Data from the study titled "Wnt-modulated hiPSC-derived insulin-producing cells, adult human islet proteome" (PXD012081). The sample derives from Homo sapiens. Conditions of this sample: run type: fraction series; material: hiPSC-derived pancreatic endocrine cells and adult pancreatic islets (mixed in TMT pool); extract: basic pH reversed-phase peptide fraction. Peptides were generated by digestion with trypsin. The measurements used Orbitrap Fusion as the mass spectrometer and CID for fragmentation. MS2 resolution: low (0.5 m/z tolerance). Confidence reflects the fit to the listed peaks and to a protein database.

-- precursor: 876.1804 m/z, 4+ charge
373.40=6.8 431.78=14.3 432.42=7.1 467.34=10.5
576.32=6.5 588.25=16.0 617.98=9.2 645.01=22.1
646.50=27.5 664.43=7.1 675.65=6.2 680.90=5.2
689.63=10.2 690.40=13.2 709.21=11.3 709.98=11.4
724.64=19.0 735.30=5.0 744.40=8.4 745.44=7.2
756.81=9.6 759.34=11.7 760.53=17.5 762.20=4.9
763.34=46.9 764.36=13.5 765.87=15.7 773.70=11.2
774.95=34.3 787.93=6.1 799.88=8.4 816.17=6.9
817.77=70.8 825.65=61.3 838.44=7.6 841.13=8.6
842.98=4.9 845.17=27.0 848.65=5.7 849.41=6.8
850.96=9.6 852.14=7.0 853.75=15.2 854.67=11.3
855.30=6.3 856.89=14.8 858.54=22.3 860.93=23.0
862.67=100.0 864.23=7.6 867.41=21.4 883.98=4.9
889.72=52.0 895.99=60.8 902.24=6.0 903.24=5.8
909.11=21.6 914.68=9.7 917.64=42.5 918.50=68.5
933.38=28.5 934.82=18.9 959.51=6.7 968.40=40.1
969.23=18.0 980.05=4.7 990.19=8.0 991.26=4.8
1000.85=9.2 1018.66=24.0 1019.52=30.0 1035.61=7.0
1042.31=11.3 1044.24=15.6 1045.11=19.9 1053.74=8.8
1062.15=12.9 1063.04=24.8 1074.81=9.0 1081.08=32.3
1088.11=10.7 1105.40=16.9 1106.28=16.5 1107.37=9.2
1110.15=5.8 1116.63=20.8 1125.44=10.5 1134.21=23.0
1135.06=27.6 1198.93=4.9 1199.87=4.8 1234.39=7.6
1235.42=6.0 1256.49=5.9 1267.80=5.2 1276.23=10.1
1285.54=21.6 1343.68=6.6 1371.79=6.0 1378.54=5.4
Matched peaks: y4+ = 432.42; y6+ = 576.32; y8+ = 760.53; y11++ = 645.01; y15++ = 860.93; y16++ = 889.72; y18++ = 968.40; y25++ = 1285.54; b4+ = 664.43; b5+ = 763.34; b6+ = 862.67; b7+ = 933.38; b12+ = 1378.54; b24++ = 1371.79; y14++ or y9+ = 817.77; b5+ iso1 = 764.36
Best candidate: [TMT6plex]-ADFTVVAGDEGSSTTGGSSEENK[TMT6plex]GPSGSAVSR
Estimated confidence: very strong
Monoisotopic mass: 3500.6909 Da; Intensity explained: 28%; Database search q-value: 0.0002; Protein match: DNA ligase 3 (LIG3, P49916); Species: Homo sapiens; Measured neutral mass: 3500.692 Da; Order taken from the database: A1-T4, G8-S12, S13-T14, T15-G16, S18-E21, N22-G24, P25-S26, G27-S28, A29-R32